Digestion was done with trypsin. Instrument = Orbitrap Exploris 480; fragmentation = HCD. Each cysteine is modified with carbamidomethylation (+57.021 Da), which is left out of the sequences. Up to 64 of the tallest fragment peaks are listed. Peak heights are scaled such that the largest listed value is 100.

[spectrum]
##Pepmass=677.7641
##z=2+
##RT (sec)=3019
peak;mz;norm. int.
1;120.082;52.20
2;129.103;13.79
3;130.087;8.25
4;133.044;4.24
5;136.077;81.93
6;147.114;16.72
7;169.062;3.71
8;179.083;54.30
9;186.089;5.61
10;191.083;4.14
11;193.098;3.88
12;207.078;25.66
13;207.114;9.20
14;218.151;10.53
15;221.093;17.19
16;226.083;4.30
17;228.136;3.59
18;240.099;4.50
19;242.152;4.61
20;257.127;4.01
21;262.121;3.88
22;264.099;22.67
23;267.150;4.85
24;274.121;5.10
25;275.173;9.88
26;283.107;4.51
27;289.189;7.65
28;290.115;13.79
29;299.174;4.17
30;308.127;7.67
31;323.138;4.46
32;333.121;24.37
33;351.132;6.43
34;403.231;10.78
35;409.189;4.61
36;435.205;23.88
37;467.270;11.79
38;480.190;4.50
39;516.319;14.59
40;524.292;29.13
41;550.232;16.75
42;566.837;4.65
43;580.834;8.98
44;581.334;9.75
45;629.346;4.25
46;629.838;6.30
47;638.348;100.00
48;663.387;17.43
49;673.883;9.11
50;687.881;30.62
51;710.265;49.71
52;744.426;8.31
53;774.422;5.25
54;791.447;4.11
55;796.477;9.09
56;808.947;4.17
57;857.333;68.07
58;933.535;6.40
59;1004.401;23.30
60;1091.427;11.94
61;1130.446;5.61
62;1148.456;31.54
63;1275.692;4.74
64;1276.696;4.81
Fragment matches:
m/z 120.082: imm F
m/z 129.103: y1-H2O
m/z 130.087: y1-NH3
m/z 133.044: imm C(cam)
m/z 136.077: imm Y
m/z 147.114: y1
m/z 179.083: a1
m/z 207.078: b1
m/z 218.151: y2
m/z 264.099: b2
m/z 275.173: y3
m/z 323.138: a3
m/z 333.121: b3-H2O
m/z 351.132: b3
m/z 435.205: y4
m/z 480.190: b4-H2O
m/z 550.232: y5
m/z 710.265: y6
m/z 857.333: y7
m/z 1004.401: y8
m/z 1091.427: y9
m/z 1130.446: y10-H2O
m/z 1148.456: y10
ID: [Carbamyl]-YGSFFCDCGAK, 85%
Molecular formula: C58H79N15O19S2; Matched intensity: 57%; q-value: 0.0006; Neutral mass: 1353.514 Da; Order not shown by the fragments: none